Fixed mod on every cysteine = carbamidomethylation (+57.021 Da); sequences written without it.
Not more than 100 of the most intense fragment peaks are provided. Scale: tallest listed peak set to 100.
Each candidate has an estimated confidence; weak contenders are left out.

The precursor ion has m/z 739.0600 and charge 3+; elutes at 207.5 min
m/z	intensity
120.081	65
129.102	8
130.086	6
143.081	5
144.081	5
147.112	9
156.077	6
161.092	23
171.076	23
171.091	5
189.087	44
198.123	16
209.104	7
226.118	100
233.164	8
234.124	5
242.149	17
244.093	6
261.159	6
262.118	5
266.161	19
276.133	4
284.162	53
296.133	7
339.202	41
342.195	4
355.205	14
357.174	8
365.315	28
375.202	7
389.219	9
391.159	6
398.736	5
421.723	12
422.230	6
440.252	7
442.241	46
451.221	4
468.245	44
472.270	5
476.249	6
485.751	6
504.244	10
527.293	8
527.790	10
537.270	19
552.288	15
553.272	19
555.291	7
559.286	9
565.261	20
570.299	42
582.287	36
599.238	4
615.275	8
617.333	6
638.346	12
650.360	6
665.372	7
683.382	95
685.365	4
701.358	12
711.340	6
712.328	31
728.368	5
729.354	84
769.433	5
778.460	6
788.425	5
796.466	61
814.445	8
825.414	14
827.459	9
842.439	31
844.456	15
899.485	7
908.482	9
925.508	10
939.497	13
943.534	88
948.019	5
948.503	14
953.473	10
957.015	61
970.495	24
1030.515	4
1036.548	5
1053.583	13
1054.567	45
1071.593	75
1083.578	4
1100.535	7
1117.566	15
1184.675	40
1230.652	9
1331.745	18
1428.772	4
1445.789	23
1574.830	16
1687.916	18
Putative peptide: TSIPQLENFIQFLLQSAHK selected as M+1
Probability: 85%
Modifications: none; Formula: C102H160N26O29; Share of listed intensity explained: 79%; Cleavages seen: 16 of 18; Protein match: Intron Large complex component GCFC2 (GCFC2, P16383); Residues: 718-736; Species: Homo sapiens; Measured neutral mass: 2214.158 Da (M+1 peak); Stretches of unproven order: T1-S2, A17-H18
Fragment annotation: [(226.118, "internal-PQ"), (683.382, "y6"), (943.534, "y8"), (729.354, "internal-PQLENF"), (1071.593, "y9"), (120.081, "imm(F)"), (796.466, "y7"), (957.015, "y16²⁺"), (284.162, "b3-H2O"), (442.241, "y4"), (1054.567, "y9-NH3"), (189.087, "b2"), (468.245, "internal-PQLE"), (570.299, "y5"), (339.202, "internal-IPQ"), (1184.675, "y10"), (582.287, "internal-PQLEN"), (1445.789, "y12"), (171.076, "b2-H2O"), (161.092, "a2"), (553.272, "y5-NH3"), (266.161, "y2-H2O"), (1331.745, "y11"), (1687.916, "y14"), (242.149, "internal-QL"), (1574.830, "y13"), (198.123, "internal-PQ-CO"), (552.288, "y5-H2O"), (844.456, "y14²⁺"), (355.205, "y3"), (948.503, "y16-NH3²⁺"), (1053.583, "y9-H2O"), (638.346, "y16³⁺"), (527.790, "y9-NH3²⁺"), (504.244, "internal-LENF"), (908.482, "y15²⁺"), (147.112, "y1"), (389.219, "internal-FIQ"), (129.102, "y1-H2O"), (233.164, "internal-FI-CO"), (527.293, "y9-H2O²⁺"), (357.174, "internal-LEN"), (296.133, "internal-SAH"), (665.372, "y6-H2O"), (899.485, "y15-H2O²⁺"), (375.202, "internal-NFI"), (209.104, "internal-AH"), (391.159, "internal-ENF"), (130.086, "y1-NH3"), (261.159, "internal-FI"), (244.093, "internal-EN"), (778.460, "y7-H2O"), (234.124, "internal-NF-CO"), (262.118, "internal-NF"), (948.019, "y16-H2O²⁺"), (472.270, "y8²⁺"), (398.736, "y7²⁺"), (276.133, "internal-QF"), (1428.772, "y12-NH3"), (342.195, "y6²⁺"), (1030.515, "b9")]

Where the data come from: The sample comes from Homo sapiens. The sample: run type: fraction series; strain: HEK293; material: cells; dose: 250 µg peptide; fraction: 06. Digestion protease: trypsin. Precursor fragmentation: HCD.